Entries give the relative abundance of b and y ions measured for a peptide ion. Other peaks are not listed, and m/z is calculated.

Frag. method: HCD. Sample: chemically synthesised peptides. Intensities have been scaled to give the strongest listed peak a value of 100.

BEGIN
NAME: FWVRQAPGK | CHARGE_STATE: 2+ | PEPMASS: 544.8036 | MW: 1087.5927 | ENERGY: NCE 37
M/Z  norm. int.  Ion
147.11  50  y1
204.13  48  y2
301.19  100  y3
334.15  41  b2
359.20  11  b5²⁺
372.22  9  y4
378.23  2  y7²⁺
394.71  3  b6²⁺
433.22  5  b3
443.24  2  b7²⁺
471.27  23  y8²⁺
589.32  37  b4
656.38  29  y6
717.38  42  b5
755.45  99  y7
788.42  82  b6
885.47  2  b7
941.53  33  y8
942.49  35  b8
END

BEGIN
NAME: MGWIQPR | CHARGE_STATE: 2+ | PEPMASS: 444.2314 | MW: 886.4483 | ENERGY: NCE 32
M/Z  norm. int.  Ion
175.12  9  y1
189.07  10  b2
272.17  33  y2
350.20  2  y5²⁺
375.15  15  b3
400.23  33  y3
513.31  72  y4
699.39  28  y5
756.42  100  y6
END

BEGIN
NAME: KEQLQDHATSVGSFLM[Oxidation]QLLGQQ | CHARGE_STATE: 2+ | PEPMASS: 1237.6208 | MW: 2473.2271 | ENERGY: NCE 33
M/Z  norm. int.  Ion
147.08  58  y1
258.14  6  b2
275.14  33  y2
332.16  42  y3
386.20  15  b3
445.24  71  y4
499.29  16  b4
558.32  35  y5
627.35  17  b5
686.38  23  y6
691.34  10  b13²⁺
742.37  46  b6
764.87  29  b14²⁺
821.42  44  b15²⁺
833.42  14  y7
879.43  41  b7
894.93  50  b16²⁺
946.50  7  y8
950.47  78  b8
958.96  87  b17²⁺
1015.50  83  b18²⁺
1051.52  43  b9
1072.05  52  b19²⁺
1093.57  6  y9
1100.56  19  b20²⁺
1109.05  11  y20²⁺
1138.55  23  b10
1164.59  21  b21²⁺
1237.62  100  y11
1294.64  8  b12
1381.67  9  b13
END

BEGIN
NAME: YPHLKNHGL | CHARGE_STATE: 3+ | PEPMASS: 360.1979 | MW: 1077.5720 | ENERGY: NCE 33
M/Z  norm. int.  Ion
132.10  18  y1
189.12  17  y2
261.12  5  b2
284.66  2  y5²⁺
326.18  62  y3
341.21  5  y6²⁺
398.18  6  b3
409.74  100  y7²⁺
440.23  31  y4
458.26  35  y8²⁺
511.27  2  b4
568.32  56  y5
681.40  72  y6
818.46  22  y7
END

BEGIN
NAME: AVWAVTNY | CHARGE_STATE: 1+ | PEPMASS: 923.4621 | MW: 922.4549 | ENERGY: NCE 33
M/Z  norm. int.  Ion
171.11  8  b2
296.12  8  y2
357.19  88  b3
397.17  8  y3
428.23  100  b4
496.24  2  y4
527.30  14  b5
628.35  5  b6
END

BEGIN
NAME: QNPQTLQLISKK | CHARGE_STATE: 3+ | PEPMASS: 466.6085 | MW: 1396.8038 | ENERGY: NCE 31
M/Z  norm. int.  Ion
147.11  24  y1
243.11  20  b2
275.21  15  y2
340.16  6  b3
362.24  78  y3
415.28  4  y7²⁺
465.80  6  y8²⁺
468.22  11  b4
475.32  76  y4
529.83  6  y9²⁺
569.27  24  b5
578.36  100  y10²⁺
588.41  76  y5
716.47  56  y6
829.55  19  y7
930.60  46  y8
1058.66  11  y9
END

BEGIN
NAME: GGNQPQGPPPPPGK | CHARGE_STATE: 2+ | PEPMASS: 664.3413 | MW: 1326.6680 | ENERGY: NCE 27
M/Z  norm. int.  Ion
115.05  3  b2
147.11  3  y1
204.13  1  y2
229.09  13  b3
301.19  16  y3
357.15  31  b4
398.24  23  y4
454.20  4  b5
486.27  32  y10²⁺
495.29  21  y5
550.30  5  y11²⁺
582.26  5  b6
592.35  11  y6
607.32  1  y12²⁺
639.28  7  b7
689.40  22  y7
736.34  2  b8
746.42  24  y8
833.39  6  b9
874.48  6  y9
930.44  8  b10
971.53  100  y10
1027.50  5  b11
1181.57  4  b13
END